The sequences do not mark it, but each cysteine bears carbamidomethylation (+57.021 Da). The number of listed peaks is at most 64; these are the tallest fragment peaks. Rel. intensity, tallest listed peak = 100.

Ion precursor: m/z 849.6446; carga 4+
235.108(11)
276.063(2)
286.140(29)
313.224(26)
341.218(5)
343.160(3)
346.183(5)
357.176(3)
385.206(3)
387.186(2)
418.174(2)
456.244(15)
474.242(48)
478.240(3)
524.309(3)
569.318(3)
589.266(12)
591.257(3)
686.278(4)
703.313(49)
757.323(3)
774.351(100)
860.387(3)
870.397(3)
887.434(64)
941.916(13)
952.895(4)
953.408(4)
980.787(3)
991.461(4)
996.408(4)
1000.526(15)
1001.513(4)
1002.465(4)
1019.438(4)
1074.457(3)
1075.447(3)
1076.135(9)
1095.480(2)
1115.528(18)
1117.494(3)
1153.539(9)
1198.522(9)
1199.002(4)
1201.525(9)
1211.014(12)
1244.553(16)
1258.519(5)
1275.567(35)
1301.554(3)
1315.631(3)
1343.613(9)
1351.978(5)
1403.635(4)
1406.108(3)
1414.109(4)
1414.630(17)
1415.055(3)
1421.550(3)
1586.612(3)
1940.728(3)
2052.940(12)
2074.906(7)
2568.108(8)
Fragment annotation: nothing assigned
Best hit: none found
Measured neutral mass: 3394.549 Da

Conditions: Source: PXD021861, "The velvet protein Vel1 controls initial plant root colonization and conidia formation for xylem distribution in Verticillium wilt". Source organism: Verticillium dahliae JR2. Conditions of this sample: strain: JR2; material: mycelium; medium: potato dextrose medium; time: 72 h growth; extract: GFP-Trap affinity pull-down. The sample was digested using trypsin. Instrument | Q Exactive HF. The peak lists were processed by MaxQuant, which moves fragments of known charge to their 1+ m/z.